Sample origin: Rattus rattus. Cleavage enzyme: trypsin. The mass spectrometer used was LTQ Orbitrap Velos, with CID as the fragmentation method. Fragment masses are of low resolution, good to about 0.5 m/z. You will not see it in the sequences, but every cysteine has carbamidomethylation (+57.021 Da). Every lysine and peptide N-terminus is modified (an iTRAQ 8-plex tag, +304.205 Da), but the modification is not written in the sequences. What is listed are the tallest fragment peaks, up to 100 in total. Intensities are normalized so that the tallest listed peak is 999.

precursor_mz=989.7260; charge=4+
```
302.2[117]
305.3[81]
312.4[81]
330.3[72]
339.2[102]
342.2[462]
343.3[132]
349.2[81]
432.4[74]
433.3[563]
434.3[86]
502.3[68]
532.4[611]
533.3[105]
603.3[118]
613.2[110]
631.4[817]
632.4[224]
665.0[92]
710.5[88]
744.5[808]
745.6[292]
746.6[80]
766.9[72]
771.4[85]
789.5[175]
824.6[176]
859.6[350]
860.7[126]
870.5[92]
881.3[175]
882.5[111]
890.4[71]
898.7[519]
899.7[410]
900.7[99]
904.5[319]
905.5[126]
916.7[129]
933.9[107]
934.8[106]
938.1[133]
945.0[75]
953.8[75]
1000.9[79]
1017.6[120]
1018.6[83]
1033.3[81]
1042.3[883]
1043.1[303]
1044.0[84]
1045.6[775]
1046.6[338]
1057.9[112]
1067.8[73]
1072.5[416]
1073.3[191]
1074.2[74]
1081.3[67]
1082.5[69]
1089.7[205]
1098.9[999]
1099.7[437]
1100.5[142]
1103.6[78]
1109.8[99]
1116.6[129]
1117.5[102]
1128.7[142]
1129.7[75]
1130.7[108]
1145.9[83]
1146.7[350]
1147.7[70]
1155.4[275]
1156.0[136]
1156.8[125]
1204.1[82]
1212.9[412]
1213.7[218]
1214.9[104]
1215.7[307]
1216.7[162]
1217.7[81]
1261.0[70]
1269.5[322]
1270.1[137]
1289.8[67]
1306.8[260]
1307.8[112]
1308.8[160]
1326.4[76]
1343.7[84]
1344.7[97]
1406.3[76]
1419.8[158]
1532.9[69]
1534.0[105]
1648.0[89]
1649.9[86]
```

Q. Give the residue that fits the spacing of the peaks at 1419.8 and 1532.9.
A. Gap 113.1: leucine or isoleucine (L/I), residue mass 113.1.

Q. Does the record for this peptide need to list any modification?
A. Yes. Reportable: oxidation on M25 and oxidation on M30.

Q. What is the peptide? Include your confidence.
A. QVVIDGETCLLDILDTAGQEEYSAM(+15.99)RDQYM(+15.99)R
Conf.: 0.99

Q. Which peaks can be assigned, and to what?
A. 613.2 = y4, 933.9 = y15^2, 1042.3 = y17^2, 1098.9 = y18^2, 1155.4 = y19^2, 1212.9 = y20^2, 1269.5 = y21^2, 433.3 = b1, 532.4 = b2, 631.4 = b3, 744.5 = b4, 859.6 = b5, 916.7 = b6, 1146.7 = b8, 1306.8 = b9, 1419.8 = b10, 1532.9 = b11, 1648.0 = b12, 1081.3 = b17^2, 1109.8 = b18^2, 1128.7 = b8-H2O, 1289.8 = b9-NH3, 1017.6 = a7, 898.7 = y14^2 or b6-H2O, 1045.6 = b7 or b16^2, 434.3 = b1+i, 533.3 = b2+i, 632.4 = b3+i, 745.6 = b4+i, 860.7 = b5+i, 1147.7 = b8+i, 1307.8 = b9+i